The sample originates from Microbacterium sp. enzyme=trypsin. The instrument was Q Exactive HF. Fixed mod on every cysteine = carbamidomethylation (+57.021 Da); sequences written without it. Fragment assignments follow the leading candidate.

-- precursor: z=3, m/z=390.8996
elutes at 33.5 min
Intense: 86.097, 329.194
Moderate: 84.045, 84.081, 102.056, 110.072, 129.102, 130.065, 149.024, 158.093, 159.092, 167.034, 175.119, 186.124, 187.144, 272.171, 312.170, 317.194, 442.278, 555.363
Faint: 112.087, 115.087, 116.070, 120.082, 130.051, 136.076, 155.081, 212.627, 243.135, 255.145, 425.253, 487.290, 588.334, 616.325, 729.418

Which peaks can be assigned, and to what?
y1 = 175.119, y2 = 272.171, y3 = 329.194, y4 = 442.278, y5 = 555.363, b2 = 186.124, b5 = 487.290, b6 = 616.325, b7 = 729.418, y1-NH3 = 158.093, y2-NH3 = 255.145, y3-NH3 = 312.170, y4-NH3 = 425.253, a6 = 588.334, int GP = 155.081, int IE = 243.135, imm. E-H2O = 84.045, imm. K-NH3 = 84.081, imm. L/I = 86.097, imm. E = 102.056, imm. R-NH3 = 112.087

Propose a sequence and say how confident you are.
GKTSIELLGPR, probability 0.99

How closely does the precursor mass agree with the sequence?
The theoretical value, m/z 390.8996, yields a relative error of +0.1 ppm.

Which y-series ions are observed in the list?
y1, y2, y3, y4 and y5.

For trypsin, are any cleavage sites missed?
The sequence shows 1: after K2.

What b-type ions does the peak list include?
b2, b5, b6 and b7.